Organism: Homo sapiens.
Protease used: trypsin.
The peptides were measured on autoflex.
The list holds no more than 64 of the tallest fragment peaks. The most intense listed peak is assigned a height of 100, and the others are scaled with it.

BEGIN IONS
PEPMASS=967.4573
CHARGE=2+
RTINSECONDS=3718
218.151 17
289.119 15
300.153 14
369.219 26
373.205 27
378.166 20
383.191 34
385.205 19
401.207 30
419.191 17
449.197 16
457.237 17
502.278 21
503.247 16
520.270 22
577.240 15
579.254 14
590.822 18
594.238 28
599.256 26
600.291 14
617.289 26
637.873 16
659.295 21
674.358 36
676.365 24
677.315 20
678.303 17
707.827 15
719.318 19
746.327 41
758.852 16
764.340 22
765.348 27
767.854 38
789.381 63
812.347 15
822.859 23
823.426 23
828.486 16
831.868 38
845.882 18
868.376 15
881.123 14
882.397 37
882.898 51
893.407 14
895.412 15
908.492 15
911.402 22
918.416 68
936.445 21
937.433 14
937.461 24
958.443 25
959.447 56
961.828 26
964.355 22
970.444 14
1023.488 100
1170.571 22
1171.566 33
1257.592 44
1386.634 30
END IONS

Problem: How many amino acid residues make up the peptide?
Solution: Number of residues: 17.

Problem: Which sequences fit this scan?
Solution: VATEFESFSFDATFHAK
Estimated probability: 0.99
Could also be: none

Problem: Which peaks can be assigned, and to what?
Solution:
- y2, 218.151
- a4, 373.205
- TEF internal, 378.166
- b4-H2O, 383.191
- b4, 401.207
- y4, 502.278
- y9-H2O++, 503.247
- b6-H2O, 659.295
- y6, 674.358
- b6, 677.315
- b7-H2O, 746.327
- y13-NH3++, 758.852
- b7, 764.340
- y7, 789.381
- y14-H2O++, 822.859
- y14++, 831.868
- y15++, 882.397
- y15++ iso1, 882.898
- b8-H2O, 893.407
- b8, 911.402
- y8, 936.445
- p-H2O++, 958.443
- y9, 1023.488
- y10, 1170.571
- y11, 1257.592
- y12, 1386.634

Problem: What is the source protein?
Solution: Caspase-3 (CASP3, P42574), residues 243 to 259.

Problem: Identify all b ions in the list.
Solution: b4, b6, b7 and b8.